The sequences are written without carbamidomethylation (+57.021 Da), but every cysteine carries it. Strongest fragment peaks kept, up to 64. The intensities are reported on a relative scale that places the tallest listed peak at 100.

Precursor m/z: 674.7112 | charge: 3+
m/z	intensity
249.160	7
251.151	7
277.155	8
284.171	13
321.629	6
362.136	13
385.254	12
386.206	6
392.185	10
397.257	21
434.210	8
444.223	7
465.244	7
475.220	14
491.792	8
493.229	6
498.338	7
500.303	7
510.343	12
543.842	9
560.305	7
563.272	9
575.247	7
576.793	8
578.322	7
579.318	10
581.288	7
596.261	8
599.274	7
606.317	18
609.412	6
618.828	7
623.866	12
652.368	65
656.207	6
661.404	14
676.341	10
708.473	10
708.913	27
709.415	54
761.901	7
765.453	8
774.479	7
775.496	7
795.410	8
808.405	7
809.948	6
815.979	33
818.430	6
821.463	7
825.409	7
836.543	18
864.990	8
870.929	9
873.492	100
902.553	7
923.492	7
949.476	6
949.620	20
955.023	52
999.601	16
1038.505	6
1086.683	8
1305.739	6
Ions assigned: 873.492 = y15^2+, 652.368 = y11^2+, 955.023 = y16^2+, 815.979 = y14^2+, 708.913 = y12^2+, 397.257 = y3, 949.620 = y8, 836.543 = y7, 606.317 = b5, 475.220 = b4-H2O, 284.171 = y2, 510.343 = y4, 623.866 = y10^2+, 708.473 = y6, 392.185 = b3, 543.842 = y9^2+, 765.453 = y13^2+, 864.990 = y15-NH3^2+, 1086.683 = y9, 277.155 = b2, 249.160 = a2, 578.322 = a5, 251.151 = int HL, 609.412 = y5, 493.229 = b4
Shortlist:
#1 IYDTLLGCHLQVVILHK - very high
PTMs: only the fixed ones
Formula: C93H152N24O24S
Precursor error: -0.7 ppm
Intensity explained: 58%
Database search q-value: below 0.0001
Precursor neutral mass: 2021.112 Da
Residues whose order the peaks leave open: H16-K17

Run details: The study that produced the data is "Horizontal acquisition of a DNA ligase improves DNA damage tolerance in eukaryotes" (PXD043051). The sample derives from Adineta vaga. Recorded for this sample: material: whole animal soluble protein extract. Digestion enzyme: trypsin. Which instrument? timsTOF Pro.